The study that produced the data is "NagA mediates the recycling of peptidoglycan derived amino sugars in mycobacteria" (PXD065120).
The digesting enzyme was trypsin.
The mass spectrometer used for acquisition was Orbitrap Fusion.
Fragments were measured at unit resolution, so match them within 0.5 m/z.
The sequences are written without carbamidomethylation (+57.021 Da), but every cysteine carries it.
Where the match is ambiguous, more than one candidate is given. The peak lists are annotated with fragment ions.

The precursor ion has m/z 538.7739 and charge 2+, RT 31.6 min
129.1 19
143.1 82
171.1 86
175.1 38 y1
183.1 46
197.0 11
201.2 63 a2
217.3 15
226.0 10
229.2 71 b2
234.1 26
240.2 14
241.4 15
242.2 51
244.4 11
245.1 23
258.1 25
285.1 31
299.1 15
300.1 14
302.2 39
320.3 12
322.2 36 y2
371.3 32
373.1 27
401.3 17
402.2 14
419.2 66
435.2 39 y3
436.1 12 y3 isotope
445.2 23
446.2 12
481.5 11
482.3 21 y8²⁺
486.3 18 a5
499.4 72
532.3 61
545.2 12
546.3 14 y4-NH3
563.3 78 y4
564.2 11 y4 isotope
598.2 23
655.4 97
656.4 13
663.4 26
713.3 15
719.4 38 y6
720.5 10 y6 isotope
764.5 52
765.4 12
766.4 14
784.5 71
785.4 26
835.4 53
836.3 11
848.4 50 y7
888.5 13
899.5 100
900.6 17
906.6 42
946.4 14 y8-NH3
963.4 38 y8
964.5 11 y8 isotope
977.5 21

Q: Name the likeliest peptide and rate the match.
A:
1) LDEGVQIM[Oxidation]R	high, 99%

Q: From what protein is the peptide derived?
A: Luciferase-like protein (MSMEI_5564, I7GFN4), residues 139 to 147.

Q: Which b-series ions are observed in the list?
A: b2.